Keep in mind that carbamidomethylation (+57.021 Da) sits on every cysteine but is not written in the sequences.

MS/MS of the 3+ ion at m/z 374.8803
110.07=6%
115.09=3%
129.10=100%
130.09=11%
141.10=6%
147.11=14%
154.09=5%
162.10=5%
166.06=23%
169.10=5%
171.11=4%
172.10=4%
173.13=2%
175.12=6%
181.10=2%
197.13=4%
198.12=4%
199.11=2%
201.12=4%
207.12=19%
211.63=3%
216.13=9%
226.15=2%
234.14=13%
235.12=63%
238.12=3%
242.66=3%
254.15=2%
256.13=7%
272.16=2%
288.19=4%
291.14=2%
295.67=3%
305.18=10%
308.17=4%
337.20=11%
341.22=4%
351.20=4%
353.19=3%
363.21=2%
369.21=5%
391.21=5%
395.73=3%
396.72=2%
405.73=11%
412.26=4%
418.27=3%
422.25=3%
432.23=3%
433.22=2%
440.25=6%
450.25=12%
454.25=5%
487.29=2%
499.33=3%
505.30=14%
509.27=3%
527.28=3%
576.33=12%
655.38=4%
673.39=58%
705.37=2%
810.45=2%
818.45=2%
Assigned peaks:
147.11  y1
234.14  y2
305.18  y3
418.27  y4
505.30  y5
576.33  y6
673.39  y7
337.20  y7^2
810.45  y8
405.73  y8^2
454.25  y9^2
216.13  b2
450.25  b4
705.37  b7
353.19  b7^2
818.45  b8
129.10  y1-H2O
130.09  y1-NH3
201.12  y4-NH3^2
487.29  y5-H2O
655.38  y7-H2O
396.72  y8-H2O^2
198.12  b2-H2O
199.11  b2-NH3
432.23  b4-H2O
433.22  b4-NH3
422.25  a4
141.10  internal-PA-CO
169.10  internal-PA
207.12  internal-PH-CO
226.15  internal-KP
235.12  internal-PH
238.12  internal-PAS-H2O
254.15  internal-ASL-H2O
256.13  internal-PAS
272.16  internal-ASL
363.21  internal-KPH
369.21  internal-PASL
440.25  internal-PASLA
527.28  internal-PASLAS
110.07  immonium H
Sequence: SKPHPASLASK
Confidence: 0.99
Next best: -
Modifications: none | Formula: C49H83N15O15 | Monoisotopic mass: 1121.6193 Da | Precursor error: -0.2 ppm | Explained intensity: 82% | Protein's organism: Homo sapiens | Measured neutral mass: 1121.619 Da | Residues the ladder does not order: S1-K2

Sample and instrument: The sample was sourced from Homo sapiens. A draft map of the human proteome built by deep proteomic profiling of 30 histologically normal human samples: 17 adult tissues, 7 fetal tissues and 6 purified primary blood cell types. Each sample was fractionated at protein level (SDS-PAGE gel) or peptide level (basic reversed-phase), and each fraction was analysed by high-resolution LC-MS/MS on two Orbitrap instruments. Conditions of this sample: clinical group: histologically normal; time: adult; material: pancreas; extract: basic reversed-phase peptide fractionation; method: basic reversed-phase fractionation, LTQ Orbitrap Elite; fraction: 21. The protein sample was treated with trypsin for digestion. Fragmented using HCD.